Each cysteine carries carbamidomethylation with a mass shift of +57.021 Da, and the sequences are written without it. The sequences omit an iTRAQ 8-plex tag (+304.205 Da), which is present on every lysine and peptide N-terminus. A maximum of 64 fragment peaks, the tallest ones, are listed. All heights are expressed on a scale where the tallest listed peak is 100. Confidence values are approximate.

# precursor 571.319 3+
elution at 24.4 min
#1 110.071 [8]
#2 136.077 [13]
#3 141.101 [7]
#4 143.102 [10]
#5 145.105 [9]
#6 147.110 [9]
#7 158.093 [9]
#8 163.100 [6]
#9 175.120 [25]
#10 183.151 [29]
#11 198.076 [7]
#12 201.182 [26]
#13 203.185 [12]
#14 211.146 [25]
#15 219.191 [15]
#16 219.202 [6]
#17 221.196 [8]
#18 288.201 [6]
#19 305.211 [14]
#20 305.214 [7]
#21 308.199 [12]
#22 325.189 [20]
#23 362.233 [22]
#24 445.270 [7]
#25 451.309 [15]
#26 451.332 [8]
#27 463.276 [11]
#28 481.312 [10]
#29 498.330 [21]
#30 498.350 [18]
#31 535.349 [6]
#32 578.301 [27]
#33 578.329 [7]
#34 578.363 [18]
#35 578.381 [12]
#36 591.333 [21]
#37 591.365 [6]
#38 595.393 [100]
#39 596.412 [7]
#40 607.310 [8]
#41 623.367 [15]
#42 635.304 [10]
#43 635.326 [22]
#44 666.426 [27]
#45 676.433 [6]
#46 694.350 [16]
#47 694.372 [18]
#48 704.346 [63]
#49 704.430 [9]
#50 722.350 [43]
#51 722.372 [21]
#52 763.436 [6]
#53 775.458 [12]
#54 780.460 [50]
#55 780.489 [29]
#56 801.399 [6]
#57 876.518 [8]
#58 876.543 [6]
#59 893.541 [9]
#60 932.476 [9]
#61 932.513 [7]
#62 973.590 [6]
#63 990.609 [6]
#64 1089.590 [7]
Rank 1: GTDGSPLNAPPLIR [0.99]
PTMs: only the fixed ones; Chemical formula: C68[13C]7H126N21[15N]O23; Intensity explained: 49%
Explained peaks: 595.393 (y5); 704.346 (b5-H2O); 780.460 (y7); 578.301 (b3); 666.426 (y6); 175.120 (y1); 362.233 (b1); 635.326 (b4); 722.372 (b5); 498.350 (y4); 578.363 (y5-NH3); 305.211 (tag ion); 463.276 (b2); 481.312 (y4-NH3); 158.093 (y1-NH3); 893.541 (y8); 876.518 (y8-NH3); 932.513 (b7); 445.270 (b2-H2O); 763.436 (y7-NH3); 990.609 (y9); 973.590 (y9-NH3); 288.201 (y2); 801.399 (b6-H2O)

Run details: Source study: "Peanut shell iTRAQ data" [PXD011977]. This one is from Arachis hypogaea. Experimental condition: run type: fraction series; material: shell; extract: high-pH reversed-phase peptide fraction; itraq channels: mixed treatment conditions. The protein sample was treated with trypsin for digestion. The mass spectrometer used for acquisition was TripleTOF 5600.